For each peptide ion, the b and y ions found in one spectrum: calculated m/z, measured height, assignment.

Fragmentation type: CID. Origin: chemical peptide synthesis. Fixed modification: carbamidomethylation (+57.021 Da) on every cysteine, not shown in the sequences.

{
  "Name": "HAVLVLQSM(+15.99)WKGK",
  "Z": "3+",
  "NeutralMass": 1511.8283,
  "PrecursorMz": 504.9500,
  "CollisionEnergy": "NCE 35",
  "mzs": [147.113,166.618,204.134,209.103,211.132,308.172,317.208,332.229,333.176,376.692,381.237,421.256,424.753,440.721,497.263,518.309,520.324,591.310,603.339,633.408,652.873,655.358,665.344,683.869,688.392,752.376,761.467,848.499,880.435,993.519,995.534,1092.587,1181.614],
  "intensities": [3,1,8,13,1,7,11,6,7,16,4,23,9,8,23,13,75,2,11,30,56,100,14,41,65,44,13,3,18,3,2,1,3],
  "ann": ["y1","y3²⁺","y2","b2","b4²⁺","b3","b6²⁺","y3","y5²⁺","y6²⁺","b7²⁺","b4","b8²⁺","y7²⁺","y8²⁺","y4","b5","b10²⁺","y10²⁺","b6","y11²⁺","b11²⁺","y5","b12²⁺","y12²⁺","y6","b7","b8","y7","y8","b9","y9","b10"]
}

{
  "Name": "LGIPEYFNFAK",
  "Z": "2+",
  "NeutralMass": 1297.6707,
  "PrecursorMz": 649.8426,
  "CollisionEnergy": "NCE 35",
  "mzs": [218.150,284.197,365.218,381.250,395.200,459.721,479.261,508.248,510.292,564.790,593.301,626.330,673.356,789.393,820.424,918.436,934.467,1015.488,1081.535,1128.572,1152.572,1185.594],
  "intensities": [1,5,1,1,1,1,1,100,1,9,1,2,1,4,1,2,1,46,1,1,1,1],
  "ann": ["y2","b3","y3","b4","y6²⁺","y7²⁺","y4","y8²⁺","b5","y9²⁺","y10²⁺","y5","b6","y6","b7","y7","b8","y8","b9","y9","b10","y10"]
}

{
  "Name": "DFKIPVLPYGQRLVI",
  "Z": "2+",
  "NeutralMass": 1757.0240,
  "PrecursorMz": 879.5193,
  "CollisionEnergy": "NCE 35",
  "mzs": [263.103,344.254,391.198,407.247,473.279,500.355,504.282,529.821,537.305,579.356,601.334,627.882,628.414,684.424,685.436,700.403,707.896,748.472,764.438,813.487,813.972,822.006,848.499],
  "intensities": [1,1,12,1,1,2,83,1,1,1,3,4,2,9,4,10,3,12,10,36,36,100,6],
  "ann": ["b2","y3","b3","b7²⁺","y8²⁺","y4","b4","y9²⁺","b9²⁺","y10²⁺","b5","y11²⁺","y5","y12²⁺","y6","b6","b12²⁺","y13²⁺","b13²⁺","b7","b14²⁺","y14²⁺","y7"]
}

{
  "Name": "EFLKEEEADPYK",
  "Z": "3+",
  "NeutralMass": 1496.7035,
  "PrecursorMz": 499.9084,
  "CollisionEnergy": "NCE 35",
  "mzs": [147.113,155.592,204.118,261.632,277.118,297.150,310.176,324.174,361.671,390.202,407.229,426.193,453.216,490.714,518.297,522.256,546.248,554.761,593.293,611.304,647.340,676.306,722.336,776.383,851.378,905.425,976.462,980.421,1091.489],
  "intensities": [1,1,3,4,1,9,2,1,6,1,50,4,1,9,1,42,28,100,56,22,1,1,25,1,1,1,1,1,1],
  "ann": ["y1","y2²⁺","y3²⁺","y4²⁺","b2","y5²⁺","y2","b5²⁺","y6²⁺","b3","y3","y7²⁺","b7²⁺","y8²⁺","b4","y4","b9²⁺","y9²⁺","y5","y10²⁺","b5","b11²⁺","y6","b6","y7","b7","b8","y8","b9"]
}

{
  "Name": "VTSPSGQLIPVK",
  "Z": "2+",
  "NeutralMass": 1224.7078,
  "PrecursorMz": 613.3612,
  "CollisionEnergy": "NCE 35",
  "mzs": [201.123,246.181,288.155,343.234,349.234,385.208,421.261,456.318,469.787,472.240,513.303,529.262,563.827,569.402,657.320,697.461,754.482,770.404,841.514,883.488,938.567,980.541,1025.599,1079.609,1126.647],
  "intensities": [5,2,2,90,1,1,1,14,34,1,100,1,6,4,1,2,4,8,3,81,46,1,40,6,1],
  "ann": ["b2","y2","b3","y3","y6²⁺","b4","y8²⁺","y4","y9²⁺","b5","y10²⁺","b6","y11²⁺","y5","b7","y6","y7","b8","y8","b9","y9","b10","y10","b11","y11"]
}